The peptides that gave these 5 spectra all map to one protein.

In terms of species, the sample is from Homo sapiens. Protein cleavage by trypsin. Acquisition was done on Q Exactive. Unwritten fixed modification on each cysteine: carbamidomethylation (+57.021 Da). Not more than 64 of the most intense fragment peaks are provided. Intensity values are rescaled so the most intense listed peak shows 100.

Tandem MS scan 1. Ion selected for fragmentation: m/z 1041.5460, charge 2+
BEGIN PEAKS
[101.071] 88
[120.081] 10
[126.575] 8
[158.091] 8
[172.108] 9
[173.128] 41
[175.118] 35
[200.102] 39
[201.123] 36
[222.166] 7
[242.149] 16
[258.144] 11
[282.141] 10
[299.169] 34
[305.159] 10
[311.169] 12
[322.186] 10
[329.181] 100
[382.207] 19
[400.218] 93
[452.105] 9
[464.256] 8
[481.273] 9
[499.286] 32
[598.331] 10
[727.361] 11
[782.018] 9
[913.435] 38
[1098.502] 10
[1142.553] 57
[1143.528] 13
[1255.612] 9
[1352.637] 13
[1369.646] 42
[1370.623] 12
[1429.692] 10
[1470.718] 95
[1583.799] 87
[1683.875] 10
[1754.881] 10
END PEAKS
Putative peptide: SLQAVITNLTQGEEYLFR
Estimated probability: 0.99
Also possible: -
Labelled peaks: imm Q = 101.071, imm F = 120.081, y1-NH3+ = 158.091, internal QA-CO = 172.108, a2+ = 173.128, y1+ = 175.118, internal QA = 200.102, b2+ = 201.123, internal LQ = 242.149, internal QAV = 299.169, y2-NH3+ = 305.159, b3-H2O+ = 311.169, y2+ = 322.186, b3+ = 329.181, b4-H2O+ = 382.207, b4+ = 400.218, b5-H2O+ = 481.273, b5+ = 499.286, y4+ = 598.331, y7+ = 913.435, y9+ = 1142.553, y11-NH3+ = 1352.637, y12+ = 1470.718, y13+ = 1583.799

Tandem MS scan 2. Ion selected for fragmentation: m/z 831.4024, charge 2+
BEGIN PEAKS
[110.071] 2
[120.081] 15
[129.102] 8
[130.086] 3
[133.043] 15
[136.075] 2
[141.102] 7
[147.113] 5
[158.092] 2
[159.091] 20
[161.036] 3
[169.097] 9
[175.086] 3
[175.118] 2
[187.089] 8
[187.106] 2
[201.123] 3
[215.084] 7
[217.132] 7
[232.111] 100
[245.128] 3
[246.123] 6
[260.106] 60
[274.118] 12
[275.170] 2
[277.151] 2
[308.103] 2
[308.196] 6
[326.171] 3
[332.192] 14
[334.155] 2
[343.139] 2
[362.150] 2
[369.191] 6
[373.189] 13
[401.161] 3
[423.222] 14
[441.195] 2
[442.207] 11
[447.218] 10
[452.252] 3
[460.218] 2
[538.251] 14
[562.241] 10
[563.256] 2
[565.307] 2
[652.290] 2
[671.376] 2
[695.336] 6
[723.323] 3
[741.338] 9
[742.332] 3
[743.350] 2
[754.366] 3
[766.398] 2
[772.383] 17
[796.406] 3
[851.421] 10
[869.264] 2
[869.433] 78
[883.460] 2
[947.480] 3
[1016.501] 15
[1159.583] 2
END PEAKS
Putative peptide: CVLSWFPPLDDGGAK
Estimated probability: 0.99
Also possible: -
Labelled peaks: imm F = 120.081, y1-H2O+ = 129.102, y1-NH3+ = 130.086, a1+ = 133.043, y1+ = 147.113, imm W = 159.091, y2-NH3+ = 201.123, internal FP-CO = 217.132, a2+ = 232.111, internal FP = 245.128, internal SW-CO = 246.123, b2+ = 260.106, internal SW = 274.118, y3+ = 275.170, internal PPL = 308.196, internal PLD = 326.171, y4+ = 332.192, internal WF = 334.155, b3+ = 373.189, internal PPLD = 423.222, internal PLDD = 441.195, b4-H2O+ = 442.207, y5+ = 447.218, b4+ = 460.218, internal PPLDD = 538.251, y6+ = 562.241, y8-H2O+ = 754.366, y8+ = 772.383, y9-H2O+ = 851.421, y9+ = 869.433, y10+ = 1016.501

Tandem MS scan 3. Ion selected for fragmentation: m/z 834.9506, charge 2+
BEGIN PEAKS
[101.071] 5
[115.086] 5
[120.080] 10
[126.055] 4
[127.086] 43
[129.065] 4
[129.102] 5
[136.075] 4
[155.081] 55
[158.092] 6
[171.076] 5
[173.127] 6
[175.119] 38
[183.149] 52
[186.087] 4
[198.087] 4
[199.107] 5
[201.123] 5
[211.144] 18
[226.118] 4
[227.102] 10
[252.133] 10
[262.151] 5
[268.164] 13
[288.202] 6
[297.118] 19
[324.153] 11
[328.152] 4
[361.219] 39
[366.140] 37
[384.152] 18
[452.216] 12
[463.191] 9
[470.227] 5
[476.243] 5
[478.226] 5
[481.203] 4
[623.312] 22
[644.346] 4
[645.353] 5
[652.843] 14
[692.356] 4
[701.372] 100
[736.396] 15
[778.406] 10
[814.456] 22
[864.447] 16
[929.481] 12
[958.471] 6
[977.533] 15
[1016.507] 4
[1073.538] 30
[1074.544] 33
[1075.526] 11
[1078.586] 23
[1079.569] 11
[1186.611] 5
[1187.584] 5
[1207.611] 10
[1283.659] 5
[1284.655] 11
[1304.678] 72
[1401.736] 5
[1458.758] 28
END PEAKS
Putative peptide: IPGPPETLQIFDVSR
Estimated probability: 0.99
Also possible: -
Labelled peaks: imm Q = 101.071, imm F = 120.080, internal PG-CO = 127.086, internal PG = 155.081, y1-NH3+ = 158.092, y1+ = 175.119, a2+ = 183.149, internal PE-CO = 199.107, b2+ = 211.144, internal PE = 227.102, internal PGP = 252.133, y2+ = 262.151, b3+ = 268.164, internal PPE = 324.153, y3+ = 361.219, y4+ = 476.243, internal PGPPE = 478.226, y5+ = 623.312, y11++ = 652.843, b7+ = 692.356, y12++ = 701.372, y6+ = 736.396, y14++ = 778.406, y7+ = 864.447, y8+ = 977.533, y9+ = 1078.586, y10+ = 1207.611, y11+ = 1304.678, y12+ = 1401.736, y13+ = 1458.758

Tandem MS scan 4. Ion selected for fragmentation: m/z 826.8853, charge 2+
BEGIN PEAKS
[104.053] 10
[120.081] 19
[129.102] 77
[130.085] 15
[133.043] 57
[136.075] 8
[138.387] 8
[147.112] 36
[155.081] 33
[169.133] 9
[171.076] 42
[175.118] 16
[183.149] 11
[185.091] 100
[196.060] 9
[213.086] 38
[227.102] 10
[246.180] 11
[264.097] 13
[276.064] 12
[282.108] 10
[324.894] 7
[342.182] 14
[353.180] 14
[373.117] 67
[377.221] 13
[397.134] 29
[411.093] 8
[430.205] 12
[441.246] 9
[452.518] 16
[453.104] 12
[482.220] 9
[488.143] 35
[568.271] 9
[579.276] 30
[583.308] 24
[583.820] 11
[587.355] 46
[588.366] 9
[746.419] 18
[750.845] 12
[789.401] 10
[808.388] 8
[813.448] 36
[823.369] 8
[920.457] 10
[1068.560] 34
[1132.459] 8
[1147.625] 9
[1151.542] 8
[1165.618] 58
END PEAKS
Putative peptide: DPCDPPGTPEPIMVK
Estimated probability: 0.99
Also possible: -
Labelled peaks: imm M = 104.053, y1-H2O+ = 129.102, y1-NH3+ = 130.085, imm C(cam) = 133.043, y1+ = 147.112, internal PG = 155.081, a2+ = 185.091, b2+ = 213.086, internal PE = 227.102, y2+ = 246.180, internal CD = 276.064, internal PIM = 342.182, internal PPGT = 353.180, b3+ = 373.117, y3+ = 377.221, internal PGTPE = 482.220, b4+ = 488.143, internal PPGTPE = 579.276, y11++ = 583.308, y5+ = 587.355, y7+ = 813.448, y10+ = 1068.560, y11-H2O+ = 1147.625, y11+ = 1165.618

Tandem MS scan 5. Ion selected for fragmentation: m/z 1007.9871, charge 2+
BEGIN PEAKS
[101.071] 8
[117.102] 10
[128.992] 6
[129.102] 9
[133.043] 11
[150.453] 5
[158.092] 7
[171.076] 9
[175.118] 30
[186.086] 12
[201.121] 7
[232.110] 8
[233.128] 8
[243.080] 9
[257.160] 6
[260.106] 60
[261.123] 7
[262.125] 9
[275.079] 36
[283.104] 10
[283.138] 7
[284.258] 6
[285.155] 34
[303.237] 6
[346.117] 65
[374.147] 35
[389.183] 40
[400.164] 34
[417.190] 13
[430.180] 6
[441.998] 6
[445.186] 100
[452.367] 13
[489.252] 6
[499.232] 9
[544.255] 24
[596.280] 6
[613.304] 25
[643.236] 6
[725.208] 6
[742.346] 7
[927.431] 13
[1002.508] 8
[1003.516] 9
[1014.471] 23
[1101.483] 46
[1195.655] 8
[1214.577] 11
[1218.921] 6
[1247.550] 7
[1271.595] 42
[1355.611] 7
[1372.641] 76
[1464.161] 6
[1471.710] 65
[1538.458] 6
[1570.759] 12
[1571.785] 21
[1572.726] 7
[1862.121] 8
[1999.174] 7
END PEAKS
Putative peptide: VCNAVVTGLSSGQEYQFR
Estimated probability: 0.99
Also possible: -
Labelled peaks: imm Q = 101.071, imm C(cam) = 133.043, y1-NH3+ = 158.092, y1+ = 175.118, internal NA = 186.086, internal VT = 201.121, a2+ = 232.110, b2+ = 260.106, internal CN = 275.079, internal NAV = 285.155, internal CNA = 346.117, b3+ = 374.147, a4+ = 417.190, b4+ = 445.186, b5+ = 544.255, y4-NH3+ = 596.280, y4+ = 613.304, y5+ = 742.346, y7+ = 927.431, y8+ = 1014.471, y9+ = 1101.483, y10+ = 1214.577, y11+ = 1271.595, y12-NH3+ = 1355.611, y12+ = 1372.641, y13+ = 1471.710, y14+ = 1570.759

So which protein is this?
Titin (TTN, Q8WZ42).